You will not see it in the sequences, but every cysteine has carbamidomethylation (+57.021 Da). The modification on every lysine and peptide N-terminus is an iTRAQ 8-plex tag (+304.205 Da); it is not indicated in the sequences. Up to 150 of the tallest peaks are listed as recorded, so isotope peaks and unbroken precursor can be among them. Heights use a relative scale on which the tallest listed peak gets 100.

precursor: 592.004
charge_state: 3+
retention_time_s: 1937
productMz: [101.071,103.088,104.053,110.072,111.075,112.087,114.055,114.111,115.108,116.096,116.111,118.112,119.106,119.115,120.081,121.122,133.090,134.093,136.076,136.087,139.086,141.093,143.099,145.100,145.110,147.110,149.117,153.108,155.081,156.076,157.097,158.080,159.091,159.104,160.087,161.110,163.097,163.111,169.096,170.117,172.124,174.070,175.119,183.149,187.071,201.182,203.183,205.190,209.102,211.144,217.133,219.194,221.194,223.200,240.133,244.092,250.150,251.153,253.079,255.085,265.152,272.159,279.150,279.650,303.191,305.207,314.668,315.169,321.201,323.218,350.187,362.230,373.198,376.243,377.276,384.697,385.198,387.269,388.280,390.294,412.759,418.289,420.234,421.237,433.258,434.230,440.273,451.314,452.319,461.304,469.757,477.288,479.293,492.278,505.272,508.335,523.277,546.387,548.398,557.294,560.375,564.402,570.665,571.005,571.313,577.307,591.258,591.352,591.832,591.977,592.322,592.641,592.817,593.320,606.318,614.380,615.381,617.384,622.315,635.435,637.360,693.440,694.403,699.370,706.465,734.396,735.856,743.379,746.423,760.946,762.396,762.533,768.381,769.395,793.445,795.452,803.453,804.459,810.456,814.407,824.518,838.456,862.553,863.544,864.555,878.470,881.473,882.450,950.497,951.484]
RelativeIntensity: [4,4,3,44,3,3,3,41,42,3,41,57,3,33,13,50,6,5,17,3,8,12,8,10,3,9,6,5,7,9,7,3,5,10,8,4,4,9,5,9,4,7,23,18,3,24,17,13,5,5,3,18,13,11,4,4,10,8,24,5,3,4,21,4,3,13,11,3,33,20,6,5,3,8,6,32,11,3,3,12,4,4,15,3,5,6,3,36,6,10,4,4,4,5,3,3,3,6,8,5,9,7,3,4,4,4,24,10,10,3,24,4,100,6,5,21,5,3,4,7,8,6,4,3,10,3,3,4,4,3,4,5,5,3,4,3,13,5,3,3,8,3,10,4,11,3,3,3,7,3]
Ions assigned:
- imm(M), 104.053
- reporter ion, 114.111
- reporter ion, 115.108
- reporter ion, 116.111
- reporter ion, 118.112
- reporter ion, 119.106
- reporter ion, 119.115
- reporter ion, 121.122
- imm(Y), 136.076
- b1, 362.230
- y4^2, 412.759
- y1, 451.314
- y1 13C, 452.319
- b2, 461.304
- b3, 560.375
- y2, 614.380
- y2 13C, 615.381
- b4, 617.384
- b5, 746.423
- b6, 803.453
- b6 13C, 804.459
- y4, 824.518
- b7, 950.497
Putative IDs: {"GVVGEGM[Oxidation]PIYK": "99%"}
Modifications: oxidation on M7
Formula: C66[13C]14H132N18[15N]2O22S
Intensity explained: 28%
Source protein: Chaperone DnaJ C-terminal domain-containing protein (C7M84_014857, A0A3R7LXF1)
Position in protein: 87-97

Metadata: The biological source of the sample is Penaeus vannamei. Recorded for this sample: material: hepatopancreas; treatment: white spot syndrome virus infection; time: 12 h post infection. Peptides were generated by digestion with trypsin. Measurements were performed with Q Exactive HF as the instrument.